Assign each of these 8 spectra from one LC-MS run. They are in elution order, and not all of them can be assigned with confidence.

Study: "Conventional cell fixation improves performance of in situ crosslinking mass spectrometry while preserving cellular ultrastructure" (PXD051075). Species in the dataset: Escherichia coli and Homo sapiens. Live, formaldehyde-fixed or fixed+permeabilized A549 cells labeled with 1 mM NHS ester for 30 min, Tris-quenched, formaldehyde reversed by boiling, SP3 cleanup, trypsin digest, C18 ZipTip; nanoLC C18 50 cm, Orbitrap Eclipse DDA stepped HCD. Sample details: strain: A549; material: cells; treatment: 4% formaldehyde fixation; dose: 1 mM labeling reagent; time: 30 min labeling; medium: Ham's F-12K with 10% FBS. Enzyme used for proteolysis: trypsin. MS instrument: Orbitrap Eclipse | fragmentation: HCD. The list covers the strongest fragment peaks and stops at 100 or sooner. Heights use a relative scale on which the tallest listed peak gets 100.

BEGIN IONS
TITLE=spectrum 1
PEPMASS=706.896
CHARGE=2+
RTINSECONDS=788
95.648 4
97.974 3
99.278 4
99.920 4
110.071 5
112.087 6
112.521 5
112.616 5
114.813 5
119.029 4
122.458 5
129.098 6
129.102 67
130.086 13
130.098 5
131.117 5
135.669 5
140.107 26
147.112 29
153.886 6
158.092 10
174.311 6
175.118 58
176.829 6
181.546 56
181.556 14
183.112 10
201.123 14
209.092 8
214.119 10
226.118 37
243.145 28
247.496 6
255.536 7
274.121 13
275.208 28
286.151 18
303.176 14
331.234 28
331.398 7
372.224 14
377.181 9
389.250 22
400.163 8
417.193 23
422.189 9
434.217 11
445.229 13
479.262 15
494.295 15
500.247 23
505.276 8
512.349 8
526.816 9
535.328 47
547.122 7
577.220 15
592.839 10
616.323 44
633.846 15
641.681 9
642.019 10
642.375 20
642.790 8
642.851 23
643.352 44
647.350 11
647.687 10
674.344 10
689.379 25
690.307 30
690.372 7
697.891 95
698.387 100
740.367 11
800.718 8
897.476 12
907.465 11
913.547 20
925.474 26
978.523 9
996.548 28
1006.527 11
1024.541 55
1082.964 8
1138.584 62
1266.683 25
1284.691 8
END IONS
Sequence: EVDRPGSK[+56.0262]VNKK
Certainty: 90%
PTMs: propionylation on K8
Bonds covered: 8 of 11
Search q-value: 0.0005
Source protein: Large ribosomal subunit protein uL3 (RPL3, P39023)
Protein positions: 59-70
Neutral mass: 1411.777 Da
Peaks accounted for: 112.087: imm R-NH3; 129.102: y1-H2O; 130.086: y1-NH3; 147.112: y1; 201.123: a2; 214.119: VN internal; 243.145: NK internal; 275.208: y2; 372.224: y3-NH3; 389.250: y3; 500.247: b4; 526.816: y9-NH3^2+; 535.328: y9^2+; 592.839: y10^2+; 633.846: b11^2+; 642.375: y11^2+; 697.891: p-H2O^2+; 698.387: p-NH3^2+; 897.476: a8; 907.465: b8-H2O; 913.547: y8; 925.474: b8; 996.548: a9; 1006.527: b9-H2O; 1024.541: b9; 1138.584: b10; 1266.683: b11

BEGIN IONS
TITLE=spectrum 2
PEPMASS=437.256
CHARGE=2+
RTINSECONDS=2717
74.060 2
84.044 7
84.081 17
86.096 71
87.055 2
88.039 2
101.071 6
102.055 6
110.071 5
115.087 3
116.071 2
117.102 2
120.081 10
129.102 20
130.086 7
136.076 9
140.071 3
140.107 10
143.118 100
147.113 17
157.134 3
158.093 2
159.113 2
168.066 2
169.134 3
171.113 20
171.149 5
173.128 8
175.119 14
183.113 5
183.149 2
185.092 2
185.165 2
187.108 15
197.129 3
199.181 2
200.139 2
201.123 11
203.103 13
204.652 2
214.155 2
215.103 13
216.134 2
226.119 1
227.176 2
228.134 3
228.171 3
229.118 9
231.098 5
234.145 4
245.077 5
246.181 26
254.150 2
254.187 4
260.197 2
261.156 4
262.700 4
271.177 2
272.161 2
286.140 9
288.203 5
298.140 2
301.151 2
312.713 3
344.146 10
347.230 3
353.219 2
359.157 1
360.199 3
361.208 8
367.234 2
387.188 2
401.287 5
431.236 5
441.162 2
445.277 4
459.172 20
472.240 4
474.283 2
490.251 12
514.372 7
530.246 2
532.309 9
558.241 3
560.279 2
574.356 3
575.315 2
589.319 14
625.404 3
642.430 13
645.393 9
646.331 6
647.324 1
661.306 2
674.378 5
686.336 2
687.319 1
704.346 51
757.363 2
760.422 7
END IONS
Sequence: LDLSK[+56.0262]NK
Certainty: 75%
Neutral mass: 872.497 Da
Peaks accounted for: 84.081: imm K-NH3; 86.096: imm L/I; 87.055: imm N; 88.039: imm D; 129.102: y1-H2O; 130.086: y1-NH3; 147.113: y1; 201.123: a2; 229.118: b2; 261.156: y2; 445.277: y3; 532.309: y4; 645.393: y5; 760.422: y6

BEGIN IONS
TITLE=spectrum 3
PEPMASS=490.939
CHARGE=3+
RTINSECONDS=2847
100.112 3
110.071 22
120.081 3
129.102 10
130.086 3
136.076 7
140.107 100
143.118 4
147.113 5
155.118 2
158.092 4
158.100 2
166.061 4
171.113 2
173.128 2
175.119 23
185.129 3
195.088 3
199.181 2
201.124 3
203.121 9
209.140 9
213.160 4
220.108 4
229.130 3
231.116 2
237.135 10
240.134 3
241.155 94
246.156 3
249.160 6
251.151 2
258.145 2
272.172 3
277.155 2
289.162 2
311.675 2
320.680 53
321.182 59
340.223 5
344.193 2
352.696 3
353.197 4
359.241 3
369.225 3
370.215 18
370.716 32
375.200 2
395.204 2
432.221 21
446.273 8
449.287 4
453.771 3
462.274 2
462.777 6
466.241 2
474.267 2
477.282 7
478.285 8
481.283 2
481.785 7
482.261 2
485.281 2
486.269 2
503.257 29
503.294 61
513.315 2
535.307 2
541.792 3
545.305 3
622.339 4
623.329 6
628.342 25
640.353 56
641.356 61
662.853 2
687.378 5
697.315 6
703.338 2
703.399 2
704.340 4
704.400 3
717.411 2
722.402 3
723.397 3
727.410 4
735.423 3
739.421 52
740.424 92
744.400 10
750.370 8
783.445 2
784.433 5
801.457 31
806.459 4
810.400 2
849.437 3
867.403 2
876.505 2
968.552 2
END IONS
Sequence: TRLAADVGK[+56.0262]AGAER
Certainty: 40%
Neutral mass: 1469.795 Da
Peaks accounted for: 158.092: y1-NH3; 175.119: y1; 344.193: y6^2+; 375.200: y3; 432.221: y4; 503.257: y5; 513.315: b5; 628.342: b6; 687.378: y6; 727.410: b7; 744.400: y7; 784.433: b8; 968.552: b9

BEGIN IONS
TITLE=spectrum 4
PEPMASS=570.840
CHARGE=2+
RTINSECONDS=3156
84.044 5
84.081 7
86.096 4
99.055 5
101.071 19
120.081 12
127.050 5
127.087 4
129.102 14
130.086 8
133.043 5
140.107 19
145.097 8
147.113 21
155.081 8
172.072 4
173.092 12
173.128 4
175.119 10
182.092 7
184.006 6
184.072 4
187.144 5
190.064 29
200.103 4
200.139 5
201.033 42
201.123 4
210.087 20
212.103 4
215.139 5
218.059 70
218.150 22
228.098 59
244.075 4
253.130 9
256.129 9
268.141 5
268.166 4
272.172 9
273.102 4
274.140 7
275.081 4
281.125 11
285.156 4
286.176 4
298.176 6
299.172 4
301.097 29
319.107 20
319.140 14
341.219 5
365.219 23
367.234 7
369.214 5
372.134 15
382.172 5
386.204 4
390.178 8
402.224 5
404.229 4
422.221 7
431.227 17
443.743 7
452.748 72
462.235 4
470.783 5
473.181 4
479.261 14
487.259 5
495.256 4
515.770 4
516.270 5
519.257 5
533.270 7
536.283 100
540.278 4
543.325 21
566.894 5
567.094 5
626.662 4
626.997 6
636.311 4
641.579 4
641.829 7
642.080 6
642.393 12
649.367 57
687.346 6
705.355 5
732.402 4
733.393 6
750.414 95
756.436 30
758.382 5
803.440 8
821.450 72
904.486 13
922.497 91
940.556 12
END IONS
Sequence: VTK[+56.0262]NVSK[+56.0262]PR
Certainty: 40%
Neutral mass: 1139.665 Da
Peaks accounted for: 173.128: a2; 175.119: y1; 201.123: b2; 272.172: y2; 367.234: b3-H2O; 470.783: y7^2+; 543.325: y4; 642.393: y5; 756.436: y6; 940.556: y7

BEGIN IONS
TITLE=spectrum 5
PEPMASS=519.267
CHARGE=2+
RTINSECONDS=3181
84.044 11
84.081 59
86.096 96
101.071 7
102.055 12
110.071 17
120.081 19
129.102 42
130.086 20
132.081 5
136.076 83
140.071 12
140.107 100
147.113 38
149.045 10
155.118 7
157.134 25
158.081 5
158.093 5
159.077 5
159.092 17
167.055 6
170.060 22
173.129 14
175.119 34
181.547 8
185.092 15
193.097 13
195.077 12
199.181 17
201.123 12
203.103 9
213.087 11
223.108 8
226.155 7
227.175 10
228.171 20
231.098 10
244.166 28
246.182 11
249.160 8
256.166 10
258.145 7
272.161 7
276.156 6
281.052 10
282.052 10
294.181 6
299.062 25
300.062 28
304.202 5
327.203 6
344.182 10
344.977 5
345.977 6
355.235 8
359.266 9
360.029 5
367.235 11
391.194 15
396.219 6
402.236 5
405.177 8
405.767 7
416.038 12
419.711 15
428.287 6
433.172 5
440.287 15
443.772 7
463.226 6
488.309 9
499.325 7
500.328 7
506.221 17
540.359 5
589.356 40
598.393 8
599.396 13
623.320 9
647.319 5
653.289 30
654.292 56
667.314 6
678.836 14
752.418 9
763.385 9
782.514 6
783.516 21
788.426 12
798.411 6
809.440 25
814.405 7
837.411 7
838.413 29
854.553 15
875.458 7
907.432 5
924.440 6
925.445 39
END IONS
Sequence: LSK[+56.0262]FDSER
Certainty: 75%
Neutral mass: 1036.519 Da
Peaks accounted for: 84.044: imm E-H2O; 86.096: imm L/I; 102.055: imm E; 120.081: imm F; 158.093: y1-NH3; 173.129: a2; 175.119: y1; 201.123: b2; 258.145: b4-NH3^2+; 367.235: b3-H2O; 391.194: y3; 506.221: y4; 653.289: y5; 837.411: y6; 924.440: y7

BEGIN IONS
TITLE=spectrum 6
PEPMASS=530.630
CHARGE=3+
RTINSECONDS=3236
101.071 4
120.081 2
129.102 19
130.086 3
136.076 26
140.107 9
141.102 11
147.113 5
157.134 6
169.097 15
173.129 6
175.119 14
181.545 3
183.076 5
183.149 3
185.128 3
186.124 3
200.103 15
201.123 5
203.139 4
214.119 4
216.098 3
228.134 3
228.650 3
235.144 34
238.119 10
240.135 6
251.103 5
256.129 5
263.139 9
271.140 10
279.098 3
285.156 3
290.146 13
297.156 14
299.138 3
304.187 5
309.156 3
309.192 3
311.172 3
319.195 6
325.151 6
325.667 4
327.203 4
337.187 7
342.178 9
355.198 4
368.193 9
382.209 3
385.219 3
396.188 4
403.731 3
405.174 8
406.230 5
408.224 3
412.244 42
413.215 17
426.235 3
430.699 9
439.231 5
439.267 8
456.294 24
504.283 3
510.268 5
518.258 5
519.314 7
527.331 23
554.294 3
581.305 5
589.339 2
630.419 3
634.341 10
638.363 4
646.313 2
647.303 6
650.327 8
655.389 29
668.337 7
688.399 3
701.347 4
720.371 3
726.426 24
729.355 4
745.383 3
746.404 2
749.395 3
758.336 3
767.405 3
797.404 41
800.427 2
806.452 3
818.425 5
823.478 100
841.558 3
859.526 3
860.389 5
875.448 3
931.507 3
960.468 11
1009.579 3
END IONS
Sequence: AQAAAPASVPAQAPK[+56.0262]R
Certainty: 90%
PTMs: propionylation on K15
Bonds covered: 13 of 15
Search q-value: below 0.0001
Source protein: Large ribosomal subunit protein eL29 (RPL29, P47914)
Protein positions: 135-150
Neutral mass: 1588.868 Da
Peaks accounted for: 101.071: imm Q; 141.102: AP-CO internal; 169.097: AP internal; 175.119: y1; 183.076: b2-NH3; 200.103: b2; 214.119: AAA internal; 228.650: y3^2+; 238.119: PAS-H2O internal; 240.135: AAP internal; 256.129: PAS internal; 271.140: b3; 297.156: PAQ internal; 311.172: AAAP internal; 325.151: b4-NH3; 342.178: b4; 355.198: PASV internal; 368.193: PAQA internal; 385.219: a5; 396.188: b5-NH3; 403.731: y7-NH3^2+; 412.244: y7^2+; 413.215: b5; 439.267: y3-NH3; 456.294: y3; 510.268: b6; 527.331: y4; 581.305: b7; 589.339: y11^2+; 638.363: y5-NH3; 650.327: b8-H2O; 655.389: y5; 668.337: b8; 726.426: y6; 749.395: b9-H2O; 767.405: b9; 806.452: y7-NH3; 823.478: y7; 1009.579: y9

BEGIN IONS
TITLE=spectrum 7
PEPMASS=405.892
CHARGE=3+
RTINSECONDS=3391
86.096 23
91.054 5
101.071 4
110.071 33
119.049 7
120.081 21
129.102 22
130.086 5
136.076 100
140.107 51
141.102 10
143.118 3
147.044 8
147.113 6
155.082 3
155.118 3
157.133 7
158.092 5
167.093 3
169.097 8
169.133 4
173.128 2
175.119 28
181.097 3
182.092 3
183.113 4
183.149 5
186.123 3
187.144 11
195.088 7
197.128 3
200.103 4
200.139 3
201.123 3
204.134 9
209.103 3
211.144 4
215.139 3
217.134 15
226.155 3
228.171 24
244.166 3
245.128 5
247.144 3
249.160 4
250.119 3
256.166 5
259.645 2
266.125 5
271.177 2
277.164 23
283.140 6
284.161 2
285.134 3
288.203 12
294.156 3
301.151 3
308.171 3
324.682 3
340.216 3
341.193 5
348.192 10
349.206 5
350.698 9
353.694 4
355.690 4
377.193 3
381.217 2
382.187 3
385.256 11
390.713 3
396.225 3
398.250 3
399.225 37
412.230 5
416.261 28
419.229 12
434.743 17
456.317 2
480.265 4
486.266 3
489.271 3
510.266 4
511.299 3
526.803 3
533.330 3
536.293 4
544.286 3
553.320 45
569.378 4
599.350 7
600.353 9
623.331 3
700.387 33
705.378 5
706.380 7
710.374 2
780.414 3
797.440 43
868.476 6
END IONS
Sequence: YK[+56.0262]APFHQLR
Certainty: 90%
PTMs: propionylation on K2
Bonds covered: 8 of 8
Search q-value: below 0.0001
Neutral mass: 1214.654 Da
Peaks accounted for: 86.096: imm L/I; 101.071: imm Q; 110.071: imm H; 120.081: imm F; 136.076: imm Y; 141.102: AP-CO internal; 158.092: y1-NH3; 169.097: AP internal; 175.119: y1; 217.134: PF-CO internal; 228.171: K[+56.0262]A-CO internal; 245.128: PF internal; 256.166: K[+56.0262]A internal; 266.125: HQ internal; 271.177: y2-NH3; 277.164: y4^2+; 285.134: FH internal; 288.203: y2; 348.192: b2; 350.698: y5^2+; 382.187: PFH internal; 390.713: y6-NH3^2+; 398.250: y3-H2O; 399.225: y6^2+; 416.261: y3; 419.229: b3; 434.743: y7^2+; 526.803: y8^2+; 536.293: y4-NH3; 553.320: y4; 623.331: PFHQL internal; 700.387: y5; 780.414: y6-NH3; 797.440: y6; 868.476: y7

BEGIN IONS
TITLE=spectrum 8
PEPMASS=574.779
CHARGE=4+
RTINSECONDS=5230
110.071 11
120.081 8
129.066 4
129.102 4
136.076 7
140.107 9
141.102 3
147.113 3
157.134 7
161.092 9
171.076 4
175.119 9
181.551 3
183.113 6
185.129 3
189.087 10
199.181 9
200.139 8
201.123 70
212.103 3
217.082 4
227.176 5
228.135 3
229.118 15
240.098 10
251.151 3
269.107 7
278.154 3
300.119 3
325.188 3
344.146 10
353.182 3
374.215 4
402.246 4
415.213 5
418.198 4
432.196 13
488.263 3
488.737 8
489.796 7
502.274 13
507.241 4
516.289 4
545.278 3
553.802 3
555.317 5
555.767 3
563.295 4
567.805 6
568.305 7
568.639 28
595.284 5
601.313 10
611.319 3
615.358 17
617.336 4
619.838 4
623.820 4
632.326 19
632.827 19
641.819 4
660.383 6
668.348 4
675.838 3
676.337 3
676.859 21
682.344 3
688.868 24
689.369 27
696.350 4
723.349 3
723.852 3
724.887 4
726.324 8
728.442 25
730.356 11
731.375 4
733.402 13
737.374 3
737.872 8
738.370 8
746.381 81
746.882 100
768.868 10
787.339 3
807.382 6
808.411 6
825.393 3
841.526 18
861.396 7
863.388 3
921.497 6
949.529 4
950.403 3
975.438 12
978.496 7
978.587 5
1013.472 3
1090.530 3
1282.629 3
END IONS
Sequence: TSEATK[+56.0262]MHAPPINMESVHMK at M+1
Certainty: 40%
Neutral mass: 2295.087 Da (M+1 peak)
Peaks accounted for: 110.071: imm H; 129.102: y1-H2O; 147.113: y1; 161.092: a2; 171.076: b2-H2O; 189.087: b2; 278.154: y2; 300.119: b3-H2O; 415.213: y3; 507.241: b9^2+; 555.767: b10^2+; 595.284: b11-H2O^2+; 601.313: y5; 641.819: y11^2+; 730.356: y6; 861.396: y7; 975.438: y8; 1013.472: b9; 1282.629: y11